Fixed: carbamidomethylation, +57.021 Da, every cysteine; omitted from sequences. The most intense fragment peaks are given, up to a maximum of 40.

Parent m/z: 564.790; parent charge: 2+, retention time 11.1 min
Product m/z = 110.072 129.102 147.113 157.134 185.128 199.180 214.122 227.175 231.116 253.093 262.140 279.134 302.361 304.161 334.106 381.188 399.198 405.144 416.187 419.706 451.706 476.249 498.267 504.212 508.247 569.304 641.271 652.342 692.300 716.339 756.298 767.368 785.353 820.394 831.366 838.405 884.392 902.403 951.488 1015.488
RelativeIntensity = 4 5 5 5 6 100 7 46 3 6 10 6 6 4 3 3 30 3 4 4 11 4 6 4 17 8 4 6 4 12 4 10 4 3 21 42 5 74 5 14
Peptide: ILADM[Oxidation]AVHDK [99%]
Formula: C48H81N13O16S | Theoretical neutral mass: 1127.5645 Da | Matched intensity: 90% | Bond coverage: 9 of 9 | Source protein: Large ribosomal subunit protein bL20 (rplT, Q5ZS07) | Position in protein: 94-103 | Organism: Legionella pneumophila | Precursor neutral mass: 1127.565 Da | Stretches of unproven order: none
Ions assigned: 199.180 = a2; 902.403 = y8; 227.175 = b2; 838.405 = y8-64; 399.198 = y3; 831.366 = y7; 508.247 = y9^2; 1015.488 = y9; 716.339 = y6; 451.706 = y8^2; 767.368 = y7-64; 262.140 = y2; 569.304 = y5; 498.267 = y4; 185.128 = LA internal; 253.093 = HD internal; 652.342 = y6-64; 157.134 = LA-28 internal; 951.488 = y9-64; 147.113 = y1; 129.102 = y1-18; 884.392 = y8-18; 416.187 = y7^2; 110.072 = imm. H; 476.249 = y9-64^2; 419.706 = y8-64^2; 381.188 = y3-18; 405.144 = ADM[Oxidation]A internal; 334.106 = ADM[Oxidation] internal

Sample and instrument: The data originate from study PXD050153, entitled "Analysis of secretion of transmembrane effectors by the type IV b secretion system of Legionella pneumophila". The sample was prepared from Legionella pneumophila. Digestion enzyme: trypsin. Setup: Q Exactive, HCD.